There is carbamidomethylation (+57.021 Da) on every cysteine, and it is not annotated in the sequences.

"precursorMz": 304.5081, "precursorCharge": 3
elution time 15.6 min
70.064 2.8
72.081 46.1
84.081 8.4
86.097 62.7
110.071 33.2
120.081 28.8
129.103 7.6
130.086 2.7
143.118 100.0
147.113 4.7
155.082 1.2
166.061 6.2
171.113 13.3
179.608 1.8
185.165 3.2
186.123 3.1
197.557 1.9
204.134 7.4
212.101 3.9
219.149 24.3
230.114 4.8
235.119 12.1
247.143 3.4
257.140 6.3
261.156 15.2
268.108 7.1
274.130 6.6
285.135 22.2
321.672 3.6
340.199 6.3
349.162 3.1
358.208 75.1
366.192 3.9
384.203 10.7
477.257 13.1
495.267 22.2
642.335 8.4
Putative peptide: GLVFHPGGK
Certainty: firm, 99%
Lower-ranked matches: -
Monoisotopic mass: 910.5025 Da
Matched intensity: 92%
Backbone bonds with an ion: 7 of 8
Protein match: Nuclear distribution protein PAC1 (PAC1, A0A8S8ZGQ0)
Taxon: Sordaria macrospora
Order not shown by the fragments: G1-L2
Fragment annotation: 143.118 (a2) | 358.208 (y4) | 86.097 (immonium L/I) | 72.081 (immonium V) | 110.071 (immonium H) | 120.081 (immonium F) | 219.149 (int. VF-CO) | 285.135 (int. FH) | 495.267 (y5) | 261.156 (y3) | 171.113 (b2) | 235.119 (int. HP) | 384.203 (int. VFH) | 642.335 (y6) | 84.081 (immonium K-NH3) | 129.103 (y1-H2O) | 204.134 (y2) | 340.199 (y4-H2O) | 257.140 (int. FH-CO) | 147.113 (y1) | 212.101 (int. PGG) | 321.672 (y6^2+) | 247.143 (int. VF) | 349.162 (int. HPGG) | 186.123 (y2-H2O) | 70.064 (immonium P) | 130.086 (y1-NH3) | 179.608 (y4^2+) | 155.082 (int. PG)

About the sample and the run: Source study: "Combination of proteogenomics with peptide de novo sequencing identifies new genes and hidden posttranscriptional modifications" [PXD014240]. The sample material stems from Sordaria macrospora. Conditions of this sample: strain: R19027 (wild type); genotype: wild type; genome: PRJNA391581; material: mycelium; time: 7 days; medium: BMM liquid medium; method: trypsin digestion, pH 8. Digestion was done with trypsin.